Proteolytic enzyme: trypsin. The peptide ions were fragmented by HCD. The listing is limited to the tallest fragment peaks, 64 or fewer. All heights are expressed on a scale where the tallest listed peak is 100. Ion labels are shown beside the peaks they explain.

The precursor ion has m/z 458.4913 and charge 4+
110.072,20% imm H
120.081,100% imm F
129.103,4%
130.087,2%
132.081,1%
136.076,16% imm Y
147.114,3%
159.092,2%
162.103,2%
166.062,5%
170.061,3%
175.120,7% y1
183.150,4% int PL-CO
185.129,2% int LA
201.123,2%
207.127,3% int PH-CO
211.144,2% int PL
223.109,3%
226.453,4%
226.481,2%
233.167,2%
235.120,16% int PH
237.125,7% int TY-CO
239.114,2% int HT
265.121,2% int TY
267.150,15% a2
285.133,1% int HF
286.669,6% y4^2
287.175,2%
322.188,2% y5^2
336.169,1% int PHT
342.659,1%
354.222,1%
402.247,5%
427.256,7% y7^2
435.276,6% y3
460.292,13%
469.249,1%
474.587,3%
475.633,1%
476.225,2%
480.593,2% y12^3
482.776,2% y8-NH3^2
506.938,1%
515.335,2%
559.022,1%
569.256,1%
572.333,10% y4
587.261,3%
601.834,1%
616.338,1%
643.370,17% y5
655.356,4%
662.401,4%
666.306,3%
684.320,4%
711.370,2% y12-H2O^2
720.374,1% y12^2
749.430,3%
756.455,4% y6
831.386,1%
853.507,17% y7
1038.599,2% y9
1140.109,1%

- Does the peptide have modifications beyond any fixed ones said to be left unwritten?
  No modification to report.

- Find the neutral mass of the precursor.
  Neutral mass = 4 × (m/z − 1.00728) = 1829.936 Da.

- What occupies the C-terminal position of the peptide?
  Arginine, symbol R.

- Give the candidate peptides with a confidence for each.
  FFPHTYGQPLAHFLR (prob. 0.99)

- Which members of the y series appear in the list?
  y1, y3, y4, y5, y6, y7, y9 and y12.

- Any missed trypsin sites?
  Count: 0.

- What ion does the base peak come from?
  Ion: imm F. m/z: 120.081. Corresponds to the immonium ion of phenylalanine.

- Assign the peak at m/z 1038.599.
  m/z 1038.599 represents y9, namely the last 9 residues (GQPLAHFLR), charge 1+.